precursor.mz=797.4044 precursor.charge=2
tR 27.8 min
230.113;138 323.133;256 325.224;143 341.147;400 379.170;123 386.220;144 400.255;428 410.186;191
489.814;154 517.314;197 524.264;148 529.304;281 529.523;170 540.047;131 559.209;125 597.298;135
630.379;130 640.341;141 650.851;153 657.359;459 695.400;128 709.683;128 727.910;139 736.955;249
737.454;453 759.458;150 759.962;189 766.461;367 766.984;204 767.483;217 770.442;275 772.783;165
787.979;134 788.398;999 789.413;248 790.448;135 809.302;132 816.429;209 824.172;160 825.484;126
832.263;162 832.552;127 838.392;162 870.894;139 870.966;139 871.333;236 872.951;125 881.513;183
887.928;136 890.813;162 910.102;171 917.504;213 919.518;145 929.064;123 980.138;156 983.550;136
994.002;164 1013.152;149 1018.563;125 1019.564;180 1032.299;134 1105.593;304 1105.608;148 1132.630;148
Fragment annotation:
400.26 y4
529.30 y5
657.36 y6
770.44 y7
917.50 y8
1018.56 y9
1105.59 y10
230.11 b2
640.34 y6-NH3
341.15 b3-NH3
559.21 b5-NH3
788.40 p-H2O++
325.22 internal-PKV
Possible identities:
* QTQMSTFIQEPKVG 99%
Mods: none
Mass error: +4.6 ppm
Cleavages seen: 8 of 13
Organism: Mus musculus
Order not shown by the fragments: Q1-T2, Q3-M4, P11-G14

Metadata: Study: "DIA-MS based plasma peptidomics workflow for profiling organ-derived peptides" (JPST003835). The sample originates from Mus musculus. Sample conditions: material: muscle; extract: endogenous peptide extract. Take into account that no protease digestion was applied to these peptides. Measured on timsTOF HT.